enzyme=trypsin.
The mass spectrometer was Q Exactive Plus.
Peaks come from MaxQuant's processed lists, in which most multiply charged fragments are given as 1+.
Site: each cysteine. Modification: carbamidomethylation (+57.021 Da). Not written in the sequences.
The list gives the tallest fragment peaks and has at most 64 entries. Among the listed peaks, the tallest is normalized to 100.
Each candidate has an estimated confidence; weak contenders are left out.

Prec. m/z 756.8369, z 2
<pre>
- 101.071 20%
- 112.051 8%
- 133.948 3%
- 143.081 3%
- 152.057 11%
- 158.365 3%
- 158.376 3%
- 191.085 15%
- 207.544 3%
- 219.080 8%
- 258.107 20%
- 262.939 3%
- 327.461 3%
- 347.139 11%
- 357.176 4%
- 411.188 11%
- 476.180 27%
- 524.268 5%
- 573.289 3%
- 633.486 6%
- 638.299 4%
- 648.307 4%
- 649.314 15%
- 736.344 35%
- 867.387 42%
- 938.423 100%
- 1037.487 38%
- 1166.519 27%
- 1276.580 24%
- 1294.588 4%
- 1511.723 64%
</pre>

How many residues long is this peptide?
14 residues.

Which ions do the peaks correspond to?
649.31	y_6
736.34	y_7 +S
867.39	y_8 +M
938.42	y_9 +A
1037.49	y_10 +V
1166.52	y_11 +E
1294.59	y_12 +Q
219.08	b_2 +SM
347.14	b_3 +Q
476.18	b_4 +E
1276.58	y_12-H2O
191.09	a_2
258.11	internal QE
357.18	internal QEV
101.07	immonium Q

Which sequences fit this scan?
SMQEVAMSSQEASK
Assignment confidence: confident